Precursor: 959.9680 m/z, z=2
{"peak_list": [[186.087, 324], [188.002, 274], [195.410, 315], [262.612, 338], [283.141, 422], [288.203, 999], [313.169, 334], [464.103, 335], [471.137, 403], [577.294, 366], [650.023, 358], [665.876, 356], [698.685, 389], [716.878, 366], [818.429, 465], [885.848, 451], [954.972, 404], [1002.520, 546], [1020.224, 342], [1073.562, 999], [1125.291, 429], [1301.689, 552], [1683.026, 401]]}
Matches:
- NASPANGAVATM(ox)LQSSDLR (confidence 0.60)
Observed mass: 1917.921 Da
Peak annotations: y2+ 288.203, y5+ 577.294, y7+ 818.429, b2+ 186.087, y9-CH4SO+ 1002.520, y10-CH4SO+ 1073.562, int. PAN 283.141

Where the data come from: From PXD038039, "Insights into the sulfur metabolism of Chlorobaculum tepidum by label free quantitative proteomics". Source organism: Chlorobaculum tepidum TLS. Sample conditions: material: extracellular sulfur globules; time: 40 hours post incubation. Digest: trypsin. Fragmentation was done with HCD.